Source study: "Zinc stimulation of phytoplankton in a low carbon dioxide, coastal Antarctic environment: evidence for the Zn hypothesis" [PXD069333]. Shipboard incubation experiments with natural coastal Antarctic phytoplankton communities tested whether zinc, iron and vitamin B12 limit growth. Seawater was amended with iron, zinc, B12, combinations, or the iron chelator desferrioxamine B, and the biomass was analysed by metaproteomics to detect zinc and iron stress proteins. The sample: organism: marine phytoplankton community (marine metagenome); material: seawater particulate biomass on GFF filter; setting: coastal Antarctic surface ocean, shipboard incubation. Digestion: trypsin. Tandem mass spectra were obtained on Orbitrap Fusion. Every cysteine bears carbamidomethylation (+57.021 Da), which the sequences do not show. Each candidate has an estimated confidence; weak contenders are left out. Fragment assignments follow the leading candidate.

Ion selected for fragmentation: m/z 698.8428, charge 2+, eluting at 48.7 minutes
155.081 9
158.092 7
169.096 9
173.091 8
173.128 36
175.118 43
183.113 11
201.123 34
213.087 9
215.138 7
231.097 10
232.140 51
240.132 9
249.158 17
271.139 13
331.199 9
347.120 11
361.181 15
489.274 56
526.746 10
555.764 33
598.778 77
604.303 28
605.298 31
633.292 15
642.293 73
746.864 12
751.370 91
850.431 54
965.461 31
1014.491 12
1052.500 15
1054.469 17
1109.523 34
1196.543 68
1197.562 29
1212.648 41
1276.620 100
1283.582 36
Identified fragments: 158.092 y1-17, 173.128 a2, 175.118 y1, 183.113 b2-18, 201.123 b2, 232.140 y2, 347.120 internal SGSD, 361.181 y3, 489.274 y4, 526.746 y9^2+, 598.778 y11^2+, 604.303 y5, 633.292 y12-18^2+, 642.293 y12^2+, 751.370 y6, 850.431 y7, 965.461 y8, 1052.500 y9, 1109.523 y10, 1196.543 y11, 1283.582 y12
Leading candidate: ISSGSDVFDKEGR (strong)
Molecular formula: C58H93N17O23; Monoisotopic mass: 1395.6630 Da; Error: +5.7 ppm; Explained intensity: 68%